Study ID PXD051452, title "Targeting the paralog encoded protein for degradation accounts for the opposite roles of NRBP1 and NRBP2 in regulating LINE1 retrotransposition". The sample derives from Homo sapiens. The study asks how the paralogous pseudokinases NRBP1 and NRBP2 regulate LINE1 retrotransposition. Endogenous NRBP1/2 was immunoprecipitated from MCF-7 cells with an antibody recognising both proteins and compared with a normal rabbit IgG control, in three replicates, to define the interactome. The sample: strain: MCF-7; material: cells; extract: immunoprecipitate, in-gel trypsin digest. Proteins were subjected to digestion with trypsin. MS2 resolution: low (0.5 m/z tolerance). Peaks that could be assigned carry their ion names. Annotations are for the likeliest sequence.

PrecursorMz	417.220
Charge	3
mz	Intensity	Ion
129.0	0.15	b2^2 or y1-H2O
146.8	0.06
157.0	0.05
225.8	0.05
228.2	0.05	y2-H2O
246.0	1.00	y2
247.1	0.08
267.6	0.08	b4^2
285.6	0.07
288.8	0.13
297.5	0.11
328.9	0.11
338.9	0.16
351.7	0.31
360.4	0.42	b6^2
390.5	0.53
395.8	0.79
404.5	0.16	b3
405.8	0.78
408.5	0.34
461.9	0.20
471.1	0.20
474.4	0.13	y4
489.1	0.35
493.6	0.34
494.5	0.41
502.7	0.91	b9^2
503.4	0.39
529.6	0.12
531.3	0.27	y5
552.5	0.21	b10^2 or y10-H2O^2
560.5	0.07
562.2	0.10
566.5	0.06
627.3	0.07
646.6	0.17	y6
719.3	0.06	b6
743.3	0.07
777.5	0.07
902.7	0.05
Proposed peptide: KKM[Oxidation]EADGVEVK
Match confidence: confident
Elemental formula: C52H92N14O19S
Matched intensity: 37%
Bonds covered: 6 of 10
Species: Homo sapiens
Measured neutral mass: 1248.638 Da
Order taken from the database: K1-M3, V8-E9, V10-K11